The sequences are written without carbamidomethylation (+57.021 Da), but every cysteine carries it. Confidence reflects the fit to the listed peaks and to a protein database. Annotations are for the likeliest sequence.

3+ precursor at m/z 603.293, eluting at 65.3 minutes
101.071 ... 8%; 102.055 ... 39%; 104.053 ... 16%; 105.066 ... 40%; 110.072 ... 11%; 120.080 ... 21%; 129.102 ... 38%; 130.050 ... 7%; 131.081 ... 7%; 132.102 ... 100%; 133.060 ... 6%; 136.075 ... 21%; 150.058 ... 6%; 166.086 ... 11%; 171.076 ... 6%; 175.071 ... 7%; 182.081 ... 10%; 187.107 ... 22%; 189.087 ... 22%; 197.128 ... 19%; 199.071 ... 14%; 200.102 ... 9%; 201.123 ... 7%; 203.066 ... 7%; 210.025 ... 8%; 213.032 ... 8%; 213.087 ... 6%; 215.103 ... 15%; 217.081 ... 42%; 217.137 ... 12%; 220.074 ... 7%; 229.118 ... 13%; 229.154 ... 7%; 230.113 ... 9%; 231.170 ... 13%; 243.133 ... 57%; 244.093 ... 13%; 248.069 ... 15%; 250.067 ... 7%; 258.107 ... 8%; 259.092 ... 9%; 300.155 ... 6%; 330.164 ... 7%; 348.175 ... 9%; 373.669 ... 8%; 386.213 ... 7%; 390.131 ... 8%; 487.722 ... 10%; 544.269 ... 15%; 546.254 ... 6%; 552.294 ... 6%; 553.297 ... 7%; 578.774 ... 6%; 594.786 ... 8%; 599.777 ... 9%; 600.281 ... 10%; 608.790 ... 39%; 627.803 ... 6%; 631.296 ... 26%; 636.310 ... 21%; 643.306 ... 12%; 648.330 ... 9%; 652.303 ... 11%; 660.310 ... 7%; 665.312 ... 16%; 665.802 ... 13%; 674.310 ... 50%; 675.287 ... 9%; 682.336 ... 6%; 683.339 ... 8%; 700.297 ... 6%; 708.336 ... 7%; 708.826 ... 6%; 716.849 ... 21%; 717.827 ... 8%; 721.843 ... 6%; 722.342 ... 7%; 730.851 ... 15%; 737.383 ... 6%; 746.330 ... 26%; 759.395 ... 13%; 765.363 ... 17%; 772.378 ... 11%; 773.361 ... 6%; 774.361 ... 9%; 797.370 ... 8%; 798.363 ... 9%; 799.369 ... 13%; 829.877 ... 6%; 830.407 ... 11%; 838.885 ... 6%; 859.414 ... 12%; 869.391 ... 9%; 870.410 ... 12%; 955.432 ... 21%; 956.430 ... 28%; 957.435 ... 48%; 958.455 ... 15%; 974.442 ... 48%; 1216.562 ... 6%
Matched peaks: y1+ +L = 132.102, y3+ +SE = 348.175, b2+ +TQ = 230.113, b3+ +R = 386.213, b5+ +NM = 631.296, b6+ +K = 759.395, b9++ +AQE = 544.269, b10+ +E = 1216.562, b10++ = 608.790, b11++ +M = 674.310, b12++ +I = 730.851, b13++ +S = 774.361, b14++ +E = 838.885, y2-H2O+ = 243.133, y3-H2O+ = 330.164, b2-NH3+ = 213.087, b10-H2O++ = 599.777, b10-NH3++ = 600.281, b11-NH3++ = 665.802, b12-H2O++ = 721.843, b12-NH3++ = 722.342, b13-H2O++ = 765.363, b14-H2O++ = 829.877, internal EEM = 390.131, imm Q = 101.071, imm E = 102.055, imm M = 104.053
Possible peptides:
* TQRNMKAQEEMISEL [almost certain]
PTMs: none
Chemical formula: C73H126N22O27S2
Explained intensity: 35%
Bond coverage: 10 of 14
Precursor neutral mass: 1806.857 Da

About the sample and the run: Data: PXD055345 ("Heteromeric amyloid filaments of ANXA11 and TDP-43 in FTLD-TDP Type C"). The biological material was derived from Homo sapiens. The sample: material: prefrontal cortex, sarkosyl-insoluble filament extract; clinical group: FTLD-TDP type C; extract: sarkosyl-insoluble, chymotrypsin digest; fraction: 1. Cleavage enzyme: chymotrypsin. Fragmentation by HCD; spectra measured on Q Exactive Plus.